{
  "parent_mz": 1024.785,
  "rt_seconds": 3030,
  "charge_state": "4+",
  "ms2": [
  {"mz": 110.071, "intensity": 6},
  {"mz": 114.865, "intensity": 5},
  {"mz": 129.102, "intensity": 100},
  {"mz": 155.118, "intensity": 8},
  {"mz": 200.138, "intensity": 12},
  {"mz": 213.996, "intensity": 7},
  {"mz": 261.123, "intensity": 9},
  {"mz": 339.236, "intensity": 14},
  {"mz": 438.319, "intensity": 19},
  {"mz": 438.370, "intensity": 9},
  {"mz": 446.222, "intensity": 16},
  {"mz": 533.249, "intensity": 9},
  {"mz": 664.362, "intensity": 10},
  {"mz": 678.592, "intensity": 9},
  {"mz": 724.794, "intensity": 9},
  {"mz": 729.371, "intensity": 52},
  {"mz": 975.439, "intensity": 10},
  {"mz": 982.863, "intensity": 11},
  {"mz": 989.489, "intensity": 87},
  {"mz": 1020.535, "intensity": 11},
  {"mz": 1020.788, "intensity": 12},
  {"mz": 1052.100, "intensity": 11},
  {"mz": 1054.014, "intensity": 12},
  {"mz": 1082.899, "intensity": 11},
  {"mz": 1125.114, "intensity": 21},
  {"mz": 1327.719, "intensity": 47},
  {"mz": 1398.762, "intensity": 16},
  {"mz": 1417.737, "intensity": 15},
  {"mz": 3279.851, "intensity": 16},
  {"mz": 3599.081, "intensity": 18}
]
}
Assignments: H immonium at 110.071, y1-H2O at 129.102, b2 at 200.138, internal-PY at 261.123, internal-PLK at 339.236, y4 at 446.222, y5 at 533.249, y12++ at 664.362, y7 at 729.371, y9 at 989.489, b19++ at 1054.014, y20++ at 1125.114, y12 at 1327.719, y13 at 1398.762
Best hit: AKSEGTYLNSVIESHTEFIFTTIKAPLKPYPVSPSDK via the M+1 peak
Estimated probability: 90%
PTMs: none | Bond coverage: 9 of 36 | Protein's organism: Homo sapiens

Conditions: The sample was sourced from Homo sapiens. The protein sample was treated with trypsin for digestion. The spectra were recorded with HCD fragmentation.